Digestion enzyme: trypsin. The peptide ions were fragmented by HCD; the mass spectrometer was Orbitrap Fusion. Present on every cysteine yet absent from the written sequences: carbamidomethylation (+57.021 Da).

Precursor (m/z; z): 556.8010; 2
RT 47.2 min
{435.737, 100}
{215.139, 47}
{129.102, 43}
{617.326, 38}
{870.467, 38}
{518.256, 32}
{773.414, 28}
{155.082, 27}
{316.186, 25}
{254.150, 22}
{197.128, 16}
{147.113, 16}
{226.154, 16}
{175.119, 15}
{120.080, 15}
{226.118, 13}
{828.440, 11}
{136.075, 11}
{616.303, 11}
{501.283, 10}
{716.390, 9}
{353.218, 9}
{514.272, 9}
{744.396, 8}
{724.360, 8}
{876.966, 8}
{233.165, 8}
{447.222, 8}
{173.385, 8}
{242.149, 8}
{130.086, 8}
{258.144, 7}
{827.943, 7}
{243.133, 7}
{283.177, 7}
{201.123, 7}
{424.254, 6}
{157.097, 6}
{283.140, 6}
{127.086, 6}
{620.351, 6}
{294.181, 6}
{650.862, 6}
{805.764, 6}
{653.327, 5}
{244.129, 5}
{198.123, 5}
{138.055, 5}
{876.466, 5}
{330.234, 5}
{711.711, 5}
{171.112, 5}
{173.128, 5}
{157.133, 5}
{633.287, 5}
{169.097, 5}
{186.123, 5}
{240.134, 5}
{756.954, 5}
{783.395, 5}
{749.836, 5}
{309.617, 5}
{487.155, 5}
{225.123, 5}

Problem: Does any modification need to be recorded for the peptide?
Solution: None to report.

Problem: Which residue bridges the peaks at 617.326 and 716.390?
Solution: The residue matching the gap of 99.064 is valine (V), residue mass 99.068.

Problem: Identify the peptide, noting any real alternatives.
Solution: ELPGVVAANDK (prob. 0.99)

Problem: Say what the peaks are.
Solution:
m/z 147.113: y1+
m/z 447.222: y4+
m/z 518.256: y5+
m/z 617.326: y6+
m/z 716.390: y7+
m/z 773.414: y8+
m/z 870.467: y9+
m/z 435.737: y9++
m/z 243.133: b2+
m/z 129.102: y1-H2O+
m/z 130.086: y1-NH3+
m/z 244.129: y2-H2O+
m/z 225.123: b2-H2O+
m/z 215.139: a2+
m/z 127.086: internal PG-CO
m/z 155.082: internal PG
m/z 157.097: internal GV
m/z 171.112: internal VA
m/z 242.149: internal VAA
m/z 254.150: internal PGV
m/z 353.218: internal PGVV
m/z 424.254: internal PGVVA

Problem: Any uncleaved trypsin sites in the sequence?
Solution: No missed cleavages.